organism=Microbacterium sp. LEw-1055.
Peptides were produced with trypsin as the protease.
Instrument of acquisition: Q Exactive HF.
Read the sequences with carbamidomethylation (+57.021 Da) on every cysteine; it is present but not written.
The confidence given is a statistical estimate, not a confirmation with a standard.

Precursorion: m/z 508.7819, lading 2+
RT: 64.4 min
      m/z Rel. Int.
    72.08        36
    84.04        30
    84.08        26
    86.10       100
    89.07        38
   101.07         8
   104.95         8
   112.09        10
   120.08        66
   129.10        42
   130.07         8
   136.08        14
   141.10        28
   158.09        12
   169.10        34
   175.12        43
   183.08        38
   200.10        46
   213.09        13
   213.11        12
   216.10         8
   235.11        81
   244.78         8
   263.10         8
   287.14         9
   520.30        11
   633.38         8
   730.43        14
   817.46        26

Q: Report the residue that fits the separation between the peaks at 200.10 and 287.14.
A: The step is 87.04; serine (S) has residue mass 87.03 and matches it.

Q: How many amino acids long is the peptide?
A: Residue count: 9.

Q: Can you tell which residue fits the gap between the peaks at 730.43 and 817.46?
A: For a gap of 87.03, the match is serine (S), with residue mass 87.03.

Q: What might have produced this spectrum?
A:
  AQSPLTLMR | 0.99

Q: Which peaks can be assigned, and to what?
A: y1 (175.12); y4 (520.30); y5 (633.38); y6 (730.43); y7 (817.46); b2 (200.10); b3 (287.14); y1-17 (158.09); b2-17 (183.08); imm Q-17 (84.04); imm L/I (86.10); imm Q (101.07); imm R-17 (112.09)

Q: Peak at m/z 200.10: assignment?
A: m/z 200.10 is labelled b2, which refers to the first 2 residues (AQ), charge 1+.